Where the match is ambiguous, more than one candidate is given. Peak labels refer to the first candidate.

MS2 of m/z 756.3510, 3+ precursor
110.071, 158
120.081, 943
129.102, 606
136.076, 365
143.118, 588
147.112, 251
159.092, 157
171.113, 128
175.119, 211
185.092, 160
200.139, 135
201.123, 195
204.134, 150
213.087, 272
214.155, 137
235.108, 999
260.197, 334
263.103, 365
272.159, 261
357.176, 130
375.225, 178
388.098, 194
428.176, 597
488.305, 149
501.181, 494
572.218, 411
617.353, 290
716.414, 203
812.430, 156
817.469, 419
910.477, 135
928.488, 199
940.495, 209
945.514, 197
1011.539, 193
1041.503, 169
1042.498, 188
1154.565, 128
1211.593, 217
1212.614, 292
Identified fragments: 120.081 Imm-F | 129.102 y1-H2O | 147.112 y1 | 235.108 a2 | 260.197 y2 | 263.103 b2 | 375.225 y3 | 428.176 int. DPSQ | 488.305 y4 | 617.353 y5 | 716.414 y6 | 817.469 y7 | 928.488 y8-NH3 | 945.514 y8
Hits:
* DFSDPSQDPDFAQTVELDLK (0.90)
Mods: none | Elemental formula: C99H147N23O38 | Calculated monoisotopic mass: 2266.0277 Da | Explained intensity: 50% | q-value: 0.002 | Species: Equus caballus

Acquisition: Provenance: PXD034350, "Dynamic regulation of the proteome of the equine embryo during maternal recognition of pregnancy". The sample derives from Equus caballus. The sample: material: embryo (conceptus). Digested with trypsin. The spectra come from Q Exactive HF, and fragmentation was by HCD.